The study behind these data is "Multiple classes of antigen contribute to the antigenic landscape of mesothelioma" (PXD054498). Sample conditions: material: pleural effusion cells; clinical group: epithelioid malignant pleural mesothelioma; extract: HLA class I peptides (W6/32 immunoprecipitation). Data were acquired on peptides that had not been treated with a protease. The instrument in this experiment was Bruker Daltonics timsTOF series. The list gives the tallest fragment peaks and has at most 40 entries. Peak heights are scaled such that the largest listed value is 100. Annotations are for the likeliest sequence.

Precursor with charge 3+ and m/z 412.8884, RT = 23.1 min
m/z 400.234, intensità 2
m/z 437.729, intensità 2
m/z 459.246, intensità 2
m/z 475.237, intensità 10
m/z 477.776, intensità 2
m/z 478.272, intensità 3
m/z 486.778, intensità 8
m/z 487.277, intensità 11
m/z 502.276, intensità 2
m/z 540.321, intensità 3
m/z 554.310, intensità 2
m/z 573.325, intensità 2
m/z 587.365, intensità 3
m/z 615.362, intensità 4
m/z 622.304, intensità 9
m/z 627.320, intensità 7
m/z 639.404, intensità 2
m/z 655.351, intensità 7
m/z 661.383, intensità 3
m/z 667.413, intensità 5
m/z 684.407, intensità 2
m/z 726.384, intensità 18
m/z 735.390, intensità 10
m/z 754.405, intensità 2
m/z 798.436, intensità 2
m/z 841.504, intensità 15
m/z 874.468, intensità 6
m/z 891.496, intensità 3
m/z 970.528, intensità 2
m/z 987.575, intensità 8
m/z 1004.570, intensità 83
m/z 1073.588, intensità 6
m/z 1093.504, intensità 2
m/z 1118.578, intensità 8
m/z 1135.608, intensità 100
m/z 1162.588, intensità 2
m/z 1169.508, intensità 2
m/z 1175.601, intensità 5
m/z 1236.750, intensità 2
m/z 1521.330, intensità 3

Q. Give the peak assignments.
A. y6-NH3^2+ (437.729) | y3 (475.237) | b4 (502.276) | internal RIFH (554.310) | a5 (587.365) | b5 (615.362) | y4 (622.304) | y5 (735.390) | y6-NH3 (874.468) | y7 (1004.570) | y8-NH3 (1118.578) | y8 (1135.608)

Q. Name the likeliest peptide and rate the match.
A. TMIRIFHRY
Est. probability: 0.99

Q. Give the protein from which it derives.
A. Protein S100-Z (S100Z, Q8WXG8), residues 11 to 19.